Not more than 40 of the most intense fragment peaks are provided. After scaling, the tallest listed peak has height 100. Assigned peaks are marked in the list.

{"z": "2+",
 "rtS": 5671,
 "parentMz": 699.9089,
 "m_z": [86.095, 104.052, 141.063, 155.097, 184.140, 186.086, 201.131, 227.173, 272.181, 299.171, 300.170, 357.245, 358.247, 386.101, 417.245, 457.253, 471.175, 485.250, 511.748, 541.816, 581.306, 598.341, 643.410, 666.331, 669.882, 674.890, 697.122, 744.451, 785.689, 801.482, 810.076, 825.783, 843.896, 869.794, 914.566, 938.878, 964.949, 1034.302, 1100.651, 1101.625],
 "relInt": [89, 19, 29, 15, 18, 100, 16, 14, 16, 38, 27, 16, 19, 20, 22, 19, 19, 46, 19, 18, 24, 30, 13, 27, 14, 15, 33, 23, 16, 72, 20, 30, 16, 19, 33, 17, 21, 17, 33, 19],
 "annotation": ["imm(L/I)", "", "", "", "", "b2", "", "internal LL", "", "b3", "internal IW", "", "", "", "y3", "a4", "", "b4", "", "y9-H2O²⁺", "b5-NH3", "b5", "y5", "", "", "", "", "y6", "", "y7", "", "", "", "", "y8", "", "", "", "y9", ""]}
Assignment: ANIWLGTLLLER (secure)
Mods: none
Chemical formula: C65H107N17O17
Share of listed intensity explained: 56%
Cleavages seen: 7 of 11
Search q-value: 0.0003
From protein: CobW C-terminal domain-containing protein (L484_025717, W9R3X1)
Protein positions: 381-392
Observed mass: 1397.803 Da
Residues the ladder does not order: A1-N2, L10-R12

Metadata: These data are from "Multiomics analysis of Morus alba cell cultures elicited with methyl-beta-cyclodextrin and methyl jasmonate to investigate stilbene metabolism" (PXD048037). The sample was taken from Morus alba. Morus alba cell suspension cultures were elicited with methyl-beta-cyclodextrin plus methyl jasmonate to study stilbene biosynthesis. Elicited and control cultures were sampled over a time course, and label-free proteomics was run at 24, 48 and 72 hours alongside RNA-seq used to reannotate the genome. Experimental condition: material: suspension culture cells; extract: total protein, phenol extraction, tryptic digest; treatment: control (unelicited); time: 72 h. Proteolysis was carried out with trypsin. The spectra come from 6550 iFunnel Q-TOF LC/MS, and fragmentation was by CID.